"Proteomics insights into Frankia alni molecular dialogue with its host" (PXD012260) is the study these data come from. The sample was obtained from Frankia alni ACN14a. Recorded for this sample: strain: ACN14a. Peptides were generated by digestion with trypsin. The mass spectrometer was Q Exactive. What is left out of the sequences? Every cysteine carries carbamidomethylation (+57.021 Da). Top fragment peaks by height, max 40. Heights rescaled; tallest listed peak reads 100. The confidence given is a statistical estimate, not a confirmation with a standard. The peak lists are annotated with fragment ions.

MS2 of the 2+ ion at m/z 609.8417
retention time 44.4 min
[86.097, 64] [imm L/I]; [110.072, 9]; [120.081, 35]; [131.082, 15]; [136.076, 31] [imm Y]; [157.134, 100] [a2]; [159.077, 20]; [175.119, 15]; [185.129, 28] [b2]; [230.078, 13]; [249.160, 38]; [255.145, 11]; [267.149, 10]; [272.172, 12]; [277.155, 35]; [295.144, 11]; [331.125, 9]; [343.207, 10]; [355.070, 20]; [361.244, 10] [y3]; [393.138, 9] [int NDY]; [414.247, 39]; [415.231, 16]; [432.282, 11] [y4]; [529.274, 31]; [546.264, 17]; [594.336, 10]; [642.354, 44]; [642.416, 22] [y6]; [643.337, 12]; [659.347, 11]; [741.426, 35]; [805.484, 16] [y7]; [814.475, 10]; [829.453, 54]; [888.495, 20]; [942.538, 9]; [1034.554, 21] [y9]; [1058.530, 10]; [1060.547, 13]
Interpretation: AINDYPIATLK (very strong)
Modified residues: none; Error: +2.7 ppm; Share of listed intensity explained: 34%; Backbone bonds with an ion: 5 of 10; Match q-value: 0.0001; Source protein: Molybdate-binding protein (FRAAL3835, Q0RJ35); Residues: 183-193; Protein's organism: Frankia alni; Precursor neutral mass: 1217.669 Da